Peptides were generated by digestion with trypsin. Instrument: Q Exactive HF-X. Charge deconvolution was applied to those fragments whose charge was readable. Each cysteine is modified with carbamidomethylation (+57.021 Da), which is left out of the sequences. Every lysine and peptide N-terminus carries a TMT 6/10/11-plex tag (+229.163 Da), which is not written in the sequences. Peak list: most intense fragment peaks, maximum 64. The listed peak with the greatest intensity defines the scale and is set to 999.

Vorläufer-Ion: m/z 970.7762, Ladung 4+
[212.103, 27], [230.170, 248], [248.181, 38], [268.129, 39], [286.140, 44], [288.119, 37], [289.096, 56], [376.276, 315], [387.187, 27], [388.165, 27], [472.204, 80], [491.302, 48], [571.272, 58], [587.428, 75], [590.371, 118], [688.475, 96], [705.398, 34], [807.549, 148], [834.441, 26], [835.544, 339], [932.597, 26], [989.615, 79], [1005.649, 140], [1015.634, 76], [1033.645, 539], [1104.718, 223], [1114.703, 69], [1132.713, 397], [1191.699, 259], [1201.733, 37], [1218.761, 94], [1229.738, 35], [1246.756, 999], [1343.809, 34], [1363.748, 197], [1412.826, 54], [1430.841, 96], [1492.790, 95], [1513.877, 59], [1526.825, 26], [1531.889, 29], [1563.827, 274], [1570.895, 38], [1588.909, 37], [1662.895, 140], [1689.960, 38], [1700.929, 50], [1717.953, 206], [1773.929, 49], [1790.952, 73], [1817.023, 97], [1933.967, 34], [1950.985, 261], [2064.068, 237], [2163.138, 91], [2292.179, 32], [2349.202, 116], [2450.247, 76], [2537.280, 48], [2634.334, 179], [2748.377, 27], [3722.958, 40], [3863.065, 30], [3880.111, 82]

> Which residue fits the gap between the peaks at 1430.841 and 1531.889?
The match is threonine (T): gap 101.048, residue mass 101.048.

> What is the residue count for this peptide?
It contains 27 residues.

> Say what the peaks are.
y1 376.276 | y2 491.302 | y3 590.371 | y4 705.398 | y5 834.441 | y6 1191.699 | y8 1363.748 | y9 1492.790 | y10 1563.827 | y11 1662.895 | y12 1790.952 | y13 1950.985 | y14 2064.068 | y15 2163.138 | y16 2292.179 | y17 2349.202 | y18 2450.247 | y19 2537.280 | y20 2634.334 | y21 2748.377 | b1 587.428 | b2 688.475 | b3 835.544 | b4 932.597 | b5 1033.645 | b6 1132.713 | b7 1246.756 | b8 1343.809 | b9 1430.841 | b10 1531.889 | b11 1588.909 | b12 1717.953 | b13 1817.023 | y12-NH3 1773.929 | y13-NH3 1933.967 | b5-H2O 1015.634 | b6-H2O 1114.703 | b7-NH3 1229.738 | b9-H2O 1412.826 | b10-H2O 1513.877 | b11-H2O 1570.895 | b12-NH3 1700.929 | a3 807.549 | a5 1005.649 | a6 1104.718 | a7 1218.761 | a12 1689.960 | int. NP 212.103 | int. PST-H2O 268.129 | int. PST 286.140 | int. TGE 288.119 | int. CQ 289.096 | int. TGEV 387.187 | int. CQV 388.165 | int. PSTGE 472.204 | int. PSTGEV 571.272 | intact tag 230.170

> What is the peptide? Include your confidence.
KTFPTVNPSTGEVICQVAEGDKEDVDK
Confidence in the match: confident